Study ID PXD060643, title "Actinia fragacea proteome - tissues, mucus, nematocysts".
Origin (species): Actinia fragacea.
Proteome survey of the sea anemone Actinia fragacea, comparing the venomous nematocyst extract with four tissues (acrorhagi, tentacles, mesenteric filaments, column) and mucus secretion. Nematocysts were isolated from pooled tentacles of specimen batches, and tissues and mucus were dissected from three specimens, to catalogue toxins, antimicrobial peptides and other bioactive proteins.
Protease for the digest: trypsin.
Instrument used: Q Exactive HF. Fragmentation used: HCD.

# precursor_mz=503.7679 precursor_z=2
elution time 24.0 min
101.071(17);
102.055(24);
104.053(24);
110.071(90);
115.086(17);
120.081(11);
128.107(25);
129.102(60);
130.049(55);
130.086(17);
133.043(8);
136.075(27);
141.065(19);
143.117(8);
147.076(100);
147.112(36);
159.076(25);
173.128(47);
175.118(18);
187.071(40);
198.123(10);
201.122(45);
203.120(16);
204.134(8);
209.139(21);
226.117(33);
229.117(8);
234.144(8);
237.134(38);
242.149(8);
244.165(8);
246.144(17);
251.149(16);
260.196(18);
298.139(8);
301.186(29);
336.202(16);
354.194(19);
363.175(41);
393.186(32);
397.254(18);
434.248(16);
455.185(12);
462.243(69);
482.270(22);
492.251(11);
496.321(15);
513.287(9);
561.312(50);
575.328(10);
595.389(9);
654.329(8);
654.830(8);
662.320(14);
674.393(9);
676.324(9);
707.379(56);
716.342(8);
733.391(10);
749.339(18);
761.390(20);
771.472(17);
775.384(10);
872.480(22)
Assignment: ADLPQHVVQ
P(correct): 99%
Elemental formula: C44H71N13O14 | Theoretical neutral mass: 1005.5243 Da | Bond coverage: 6 of 8 | Source protein: Citrate synthase (LOC116294454, A0A6P8HZ75) | Location: 153-161 | Specificity: one end was not made by the enzyme | Stretches of unproven order: A1-D2, P4-Q5
Interpreted peaks:
147.076 → y1
110.071 → imm. H
462.243 → internal PQHV
707.379 → y6
130.049 → y1-NH3
561.312 → internal PQHVV
363.175 → internal PQH
187.071 → b2
159.076 → a2
482.270 → y4
761.390 → b7
354.194 → y6++
246.144 → y2
101.071 → imm. Q
336.202 → internal HVV
662.320 → b6
733.391 → a7
229.117 → y2-NH3